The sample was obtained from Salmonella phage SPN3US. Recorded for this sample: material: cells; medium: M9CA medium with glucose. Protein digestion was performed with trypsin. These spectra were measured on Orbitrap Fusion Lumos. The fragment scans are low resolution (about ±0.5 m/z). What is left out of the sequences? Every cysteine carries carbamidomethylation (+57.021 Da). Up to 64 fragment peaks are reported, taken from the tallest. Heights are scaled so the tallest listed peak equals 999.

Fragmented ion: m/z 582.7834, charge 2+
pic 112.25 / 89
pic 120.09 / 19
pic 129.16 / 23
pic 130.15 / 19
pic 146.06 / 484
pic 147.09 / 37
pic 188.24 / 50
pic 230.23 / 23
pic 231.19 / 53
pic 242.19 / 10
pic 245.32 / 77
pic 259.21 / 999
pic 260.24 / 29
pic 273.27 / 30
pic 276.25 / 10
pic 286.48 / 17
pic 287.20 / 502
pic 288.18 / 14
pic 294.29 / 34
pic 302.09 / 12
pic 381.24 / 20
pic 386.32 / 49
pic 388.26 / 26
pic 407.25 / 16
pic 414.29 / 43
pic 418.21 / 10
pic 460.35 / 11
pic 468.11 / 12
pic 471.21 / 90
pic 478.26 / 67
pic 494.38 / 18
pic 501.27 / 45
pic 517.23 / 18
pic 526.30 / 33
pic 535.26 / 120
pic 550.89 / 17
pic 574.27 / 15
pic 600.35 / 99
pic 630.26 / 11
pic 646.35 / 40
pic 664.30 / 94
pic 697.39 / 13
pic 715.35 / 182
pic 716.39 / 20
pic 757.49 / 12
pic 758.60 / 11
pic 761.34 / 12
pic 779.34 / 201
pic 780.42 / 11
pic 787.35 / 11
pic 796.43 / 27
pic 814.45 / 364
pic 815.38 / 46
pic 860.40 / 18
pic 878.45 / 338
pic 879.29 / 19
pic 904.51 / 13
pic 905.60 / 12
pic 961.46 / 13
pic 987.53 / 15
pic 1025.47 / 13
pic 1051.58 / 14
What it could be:
1) [+26.0157]-IFVDEGPSM[+15.9949]K | probable, 85%
Monoisotopic mass: 1163.5533 Da
Mass error: -0.9 ppm
Share of listed intensity explained: 57%
Cleavages seen: 8 of 9
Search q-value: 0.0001
Precursor neutral mass: 1163.552 Da
Residues the ladder does not order: I1-F2
Ions assigned: [(147.09, "y1"), (294.29, "y2"), (381.24, "y3"), (478.26, "y4"), (535.26, "y5"), (664.30, "y6"), (779.34, "y7"), (878.45, "y8"), (287.20, "b2"), (386.32, "b3"), (501.27, "b4"), (129.16, "y1-H2O"), (646.35, "y6-H2O"), (112.25, "a1"), (259.21, "a2"), (780.42, "y7 13C"), (879.29, "y8 13C")]